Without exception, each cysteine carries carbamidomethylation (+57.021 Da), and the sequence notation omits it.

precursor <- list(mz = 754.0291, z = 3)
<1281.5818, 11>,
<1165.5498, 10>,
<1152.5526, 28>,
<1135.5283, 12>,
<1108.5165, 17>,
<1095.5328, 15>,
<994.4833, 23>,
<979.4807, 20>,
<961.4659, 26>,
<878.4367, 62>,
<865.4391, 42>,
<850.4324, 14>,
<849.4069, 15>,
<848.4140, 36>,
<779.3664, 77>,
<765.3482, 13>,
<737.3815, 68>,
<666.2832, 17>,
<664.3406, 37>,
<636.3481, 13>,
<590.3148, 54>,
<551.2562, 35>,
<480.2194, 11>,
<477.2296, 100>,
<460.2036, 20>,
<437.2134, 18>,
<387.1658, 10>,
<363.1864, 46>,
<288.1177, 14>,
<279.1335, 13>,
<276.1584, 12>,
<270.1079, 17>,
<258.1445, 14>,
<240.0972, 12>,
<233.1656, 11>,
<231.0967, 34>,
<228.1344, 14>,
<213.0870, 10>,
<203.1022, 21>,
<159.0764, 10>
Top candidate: LGEHNIDVTEGTEQFINSEK (0.99)
Modified residues: none | Calculated monoisotopic mass: 2259.0655 Da | Bonds covered: 15 of 19 | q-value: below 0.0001 | Source protein: trypsin (prss1, Q561Z7) | Protein positions: 74-93 | Order taken from the database: L1-H4, E19-K20
Matched peaks: 276.1584 y2 +EK, 363.1864 y3 +S, 477.2296 y4 +N, 590.3148 y5 +I, 737.3815 y6 +F, 865.4391 y7 +Q, 994.4833 y8 +E, 1095.5328 y9 +T, 1152.5526 y10 +G, 437.2134 b4, 551.2562 b5 +N, 664.3406 b6 +I, 779.3664 b7 +D, 878.4367 b8 +V, 979.4807 b9 +T, 1108.5165 b10 +E, 1165.5498 b11 +G, 258.1445 y2-H2O, 460.2036 y4-NH3, 848.4140 y7-NH3, 1135.5283 y10-NH3, 961.4659 b9-H2O, 636.3481 a6, 159.0764 int(GT), 203.1022 int(TE-CO), 213.0870 int(TE-H2O), 228.1344 int(NI), 231.0967 int(TE), 270.1079 int(TEG-H2O), 288.1177 int(TEG), 480.2194 int(HNID)

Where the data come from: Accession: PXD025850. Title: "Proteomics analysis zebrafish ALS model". Species of origin: Danio rerio. Conditions of this sample: material: whole larvae; time: 6 days post fertilization. Enzymatic digestion was performed using trypsin. Instrument of acquisition: Q Exactive.